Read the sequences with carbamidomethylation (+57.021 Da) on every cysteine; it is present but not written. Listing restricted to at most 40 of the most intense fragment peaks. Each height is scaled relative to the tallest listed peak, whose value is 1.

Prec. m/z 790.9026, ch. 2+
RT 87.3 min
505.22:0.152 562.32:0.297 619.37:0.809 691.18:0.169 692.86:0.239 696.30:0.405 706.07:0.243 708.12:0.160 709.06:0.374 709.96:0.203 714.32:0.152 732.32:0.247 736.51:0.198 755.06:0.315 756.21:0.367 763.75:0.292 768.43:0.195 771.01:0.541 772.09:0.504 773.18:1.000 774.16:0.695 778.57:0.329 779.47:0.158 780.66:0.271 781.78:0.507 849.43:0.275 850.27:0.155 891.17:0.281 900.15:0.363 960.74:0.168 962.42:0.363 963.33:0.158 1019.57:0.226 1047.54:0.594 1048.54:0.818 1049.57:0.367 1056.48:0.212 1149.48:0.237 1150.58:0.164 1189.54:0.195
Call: (ac)-M(ox)FGGGLDIIGGLTGSK
Assignment confidence: uncertain
Lower-ranked matches: (ac)-M(ox)FGGGLDIIGGITGSK (uncertain)
Identified fragments (first sequence):
505.22:0.152(y5) 562.32:0.297(y6) 619.37:0.809(y7) 691.18:0.169(?) 692.86:0.239(?) 696.30:0.405(y15^2) 706.07:0.243(?) 708.12:0.160(?) 709.06:0.374(?) 709.96:0.203(?) 714.32:0.152(?) 732.32:0.247(y8) 736.51:0.198(?) 755.06:0.315(?) 756.21:0.367(?) 763.75:0.292(?) 768.43:0.195(?) 771.01:0.541(?) 772.09:0.504(?) 773.18:1.000(?) 774.16:0.695(?) 778.57:0.329(?) 779.47:0.158(?) 780.66:0.271(?) 781.78:0.507(prec-18^2) 849.43:0.275(b8) 850.27:0.155(b8 13C) 891.17:0.281(?) 900.15:0.363(?) 960.74:0.168(?) 962.42:0.363(b9) 963.33:0.158(b9 13C) 1019.57:0.226(b10) 1047.54:0.594(?) 1048.54:0.818(?) 1049.57:0.367(?) 1056.48:0.212(?) 1149.48:0.237(?) 1150.58:0.164(?) 1189.54:0.195(b12)

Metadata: Digest: trypsin. Dissociation method: CID. Fragment masses are of low resolution, good to about 0.5 m/z.